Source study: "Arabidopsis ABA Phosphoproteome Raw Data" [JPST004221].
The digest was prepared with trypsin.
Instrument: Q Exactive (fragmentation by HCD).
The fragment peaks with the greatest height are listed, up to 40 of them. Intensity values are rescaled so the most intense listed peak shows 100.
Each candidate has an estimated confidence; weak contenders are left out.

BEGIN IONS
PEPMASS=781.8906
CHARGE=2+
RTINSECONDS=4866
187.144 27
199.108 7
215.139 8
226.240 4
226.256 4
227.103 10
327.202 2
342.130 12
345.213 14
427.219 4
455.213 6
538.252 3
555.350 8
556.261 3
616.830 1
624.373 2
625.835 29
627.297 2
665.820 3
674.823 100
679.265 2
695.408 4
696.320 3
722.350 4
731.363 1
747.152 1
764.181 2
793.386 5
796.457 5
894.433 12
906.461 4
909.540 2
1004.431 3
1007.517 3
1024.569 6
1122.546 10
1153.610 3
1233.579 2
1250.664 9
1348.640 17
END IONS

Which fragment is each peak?
345.21 (y3+ +PTK), 555.35 (y5+ +PL), 722.35 (y6+ +S(ph)), 793.39 (y7+ +A), 894.43 (y8+ +T), 1007.52 (y9+ +I), 1122.55 (y10+ +D), 1348.64 (y12+ +PE), 674.82 (y12++), 731.36 (y13++ +L), 215.14 (b2+ +TL), 556.26 (b5+ +PED), 327.20 (y3-H2O+), 624.37 (y6-H3PO4+), 695.41 (y7-H3PO4+), 796.46 (y8-H3PO4+), 909.54 (y9-H3PO4+), 1024.57 (y10-H3PO4+), 1153.61 (y11-H3PO4+), 1233.58 (y11-H2O+), 1250.66 (y12-H3PO4+), 625.84 (y12-H3PO4++), 665.82 (y12-H2O++), 538.25 (b5-H2O+), 187.14 (a2+), 199.11 (internal PT), 227.10 (internal PE), 342.13 (internal PED), 455.21 (internal LPED), 627.30 (internal PEDITA)

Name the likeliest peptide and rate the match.
TLPEDITAS(ph)PLPTK [99%]